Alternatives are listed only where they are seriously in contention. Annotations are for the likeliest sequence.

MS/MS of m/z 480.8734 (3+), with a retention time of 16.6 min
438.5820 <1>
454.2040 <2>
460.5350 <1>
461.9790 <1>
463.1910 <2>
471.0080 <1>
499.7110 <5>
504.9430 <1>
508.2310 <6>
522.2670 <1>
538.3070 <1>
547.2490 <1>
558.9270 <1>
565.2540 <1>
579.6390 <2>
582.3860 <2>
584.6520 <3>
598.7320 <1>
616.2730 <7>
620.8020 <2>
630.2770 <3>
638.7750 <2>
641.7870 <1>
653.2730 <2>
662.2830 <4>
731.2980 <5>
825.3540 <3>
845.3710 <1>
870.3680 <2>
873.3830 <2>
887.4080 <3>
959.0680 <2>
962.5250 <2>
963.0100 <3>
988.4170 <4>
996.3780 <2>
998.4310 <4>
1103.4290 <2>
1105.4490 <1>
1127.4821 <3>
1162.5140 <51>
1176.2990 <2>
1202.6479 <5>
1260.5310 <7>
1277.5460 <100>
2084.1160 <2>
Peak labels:
616.27	y4
731.30	y5
887.41	y6
508.23	y7++
1162.51	y8
1277.55	y9
825.35	b6
988.42	b7
870.37	y6-NH3
998.43	y7-NH3
499.71	y7-NH3++
1260.53	y9-NH3
630.28	y9-H2O++
Best hit: YDFQRDYYDR [0.99]
Bonds covered: 7 of 9 | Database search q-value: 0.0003 | Precursor neutral mass: 1439.598 Da | Residues whose order the peaks leave open: Y8-R10

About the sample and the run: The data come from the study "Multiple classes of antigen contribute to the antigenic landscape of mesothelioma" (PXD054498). Species: Homo sapiens. Recorded for this sample: material: pleural effusion cells; clinical group: epithelioid malignant pleural mesothelioma; extract: HLA class I peptides (W6/32 immunoprecipitation). Digestion enzyme: none used. Recorded on Bruker Daltonics timsTOF series.